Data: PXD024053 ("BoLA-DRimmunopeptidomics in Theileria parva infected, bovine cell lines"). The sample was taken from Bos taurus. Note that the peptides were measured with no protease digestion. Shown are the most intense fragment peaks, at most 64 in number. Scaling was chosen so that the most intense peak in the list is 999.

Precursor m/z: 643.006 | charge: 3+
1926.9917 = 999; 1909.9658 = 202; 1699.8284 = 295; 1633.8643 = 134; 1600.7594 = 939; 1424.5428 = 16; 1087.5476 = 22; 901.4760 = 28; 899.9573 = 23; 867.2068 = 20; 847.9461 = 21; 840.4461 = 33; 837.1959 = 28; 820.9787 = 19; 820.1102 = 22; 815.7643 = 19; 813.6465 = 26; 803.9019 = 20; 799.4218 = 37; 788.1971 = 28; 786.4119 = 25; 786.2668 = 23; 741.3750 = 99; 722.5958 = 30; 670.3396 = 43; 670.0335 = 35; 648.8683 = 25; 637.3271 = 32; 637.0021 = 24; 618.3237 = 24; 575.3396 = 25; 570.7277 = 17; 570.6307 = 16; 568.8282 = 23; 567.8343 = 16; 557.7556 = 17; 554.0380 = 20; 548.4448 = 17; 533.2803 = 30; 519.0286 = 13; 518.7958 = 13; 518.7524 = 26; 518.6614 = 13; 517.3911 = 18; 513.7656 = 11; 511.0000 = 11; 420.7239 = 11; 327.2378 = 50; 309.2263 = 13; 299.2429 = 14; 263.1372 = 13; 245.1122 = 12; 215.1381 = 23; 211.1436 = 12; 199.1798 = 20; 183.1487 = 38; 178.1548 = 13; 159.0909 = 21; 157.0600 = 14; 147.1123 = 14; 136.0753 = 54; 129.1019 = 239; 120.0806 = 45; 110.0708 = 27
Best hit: KVVPQGEYWVAHRNPF
How sure: firm
Share of listed intensity explained: 67% | Backbone bonds with an ion: 9 of 15 | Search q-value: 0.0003 | From protein: CD72 molecule (CD72, E1BPB4) | Residues: 288-303
Fragment assignments:
* 263.1372 = y2
* 533.2803 = y4
* 670.3396 = y5
* 741.3750 = y6
* 840.4461 = y7
* 420.7239 = y7(2+)
* 513.7656 = y8(2+)
* 1600.7594 = y13
* 1699.8284 = y14
* 899.9573 = y15(2+)
* 327.2378 = b3
* 901.4760 = b8
* 1087.5476 = b9
* 211.1436 = b2-NH3
* 309.2263 = b3-H2O
* 299.2429 = a3
* 637.0021 = precursor-H2O(3+)
* 637.3271 = precursor-NH3(3+)
* 1926.9917 = precursor
* 110.0708 = imm. H
* 120.0806 = imm. F
* 136.0753 = imm. Y
* 159.0909 = imm. W